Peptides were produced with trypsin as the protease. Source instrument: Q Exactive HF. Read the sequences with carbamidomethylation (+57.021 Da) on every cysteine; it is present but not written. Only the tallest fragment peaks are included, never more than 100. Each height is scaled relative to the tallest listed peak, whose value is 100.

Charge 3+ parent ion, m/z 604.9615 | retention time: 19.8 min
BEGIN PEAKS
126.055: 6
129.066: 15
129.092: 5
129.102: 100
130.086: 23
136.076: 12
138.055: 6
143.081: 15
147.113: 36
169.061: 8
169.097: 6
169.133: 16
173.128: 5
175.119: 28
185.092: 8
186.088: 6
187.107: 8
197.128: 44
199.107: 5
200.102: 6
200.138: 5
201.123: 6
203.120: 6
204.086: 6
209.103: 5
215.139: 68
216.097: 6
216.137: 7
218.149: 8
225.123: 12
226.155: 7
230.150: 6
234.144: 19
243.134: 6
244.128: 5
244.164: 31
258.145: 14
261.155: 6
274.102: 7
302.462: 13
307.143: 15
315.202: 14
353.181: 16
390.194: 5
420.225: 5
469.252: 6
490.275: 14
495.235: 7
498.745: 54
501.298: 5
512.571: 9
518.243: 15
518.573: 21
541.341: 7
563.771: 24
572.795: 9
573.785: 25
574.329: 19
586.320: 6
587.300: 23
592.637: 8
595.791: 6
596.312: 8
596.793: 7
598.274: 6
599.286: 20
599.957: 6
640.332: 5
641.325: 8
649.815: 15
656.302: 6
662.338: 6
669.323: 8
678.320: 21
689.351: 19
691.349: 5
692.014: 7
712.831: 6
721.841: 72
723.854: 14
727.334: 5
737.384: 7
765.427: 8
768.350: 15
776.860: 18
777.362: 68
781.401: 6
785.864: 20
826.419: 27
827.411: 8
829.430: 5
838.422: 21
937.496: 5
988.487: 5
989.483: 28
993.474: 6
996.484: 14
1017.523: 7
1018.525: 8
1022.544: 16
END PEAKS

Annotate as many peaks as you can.
175.119 [y1], 574.329 [y5], 689.351 [y6], 826.419 [y7], 989.483 [y8], 495.235 [y8(2+)], 563.771 [y9(2+)], 599.286 [y10(2+)], 649.815 [y11(2+)], 678.320 [y12(2+)], 721.841 [y13(2+)], 785.864 [y14(2+)], 243.134 [b2], 712.831 [y13-H2O(2+)], 776.860 [y14-H2O(2+)], 777.362 [y14-NH3(2+)], 225.123 [b2-H2O], 353.181 [b3-H2O], 598.274 [b6-H2O], 669.323 [b7-H2O], 215.139 [a2], 136.076 [immonium Y]

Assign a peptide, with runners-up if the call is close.
EIQSGTAHYHDQSALR
How sure: 99%

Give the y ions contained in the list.
y1, y5, y6, y7, y8, y9, y10, y11, y12, y13 and y14.

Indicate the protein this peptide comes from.
von Willebrand factor A domain-containing protein 8 (A0A7M7PXJ4), residues 135 to 150.

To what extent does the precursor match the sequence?
The m/z calculates to 604.9590, so the error is +4.2 ppm.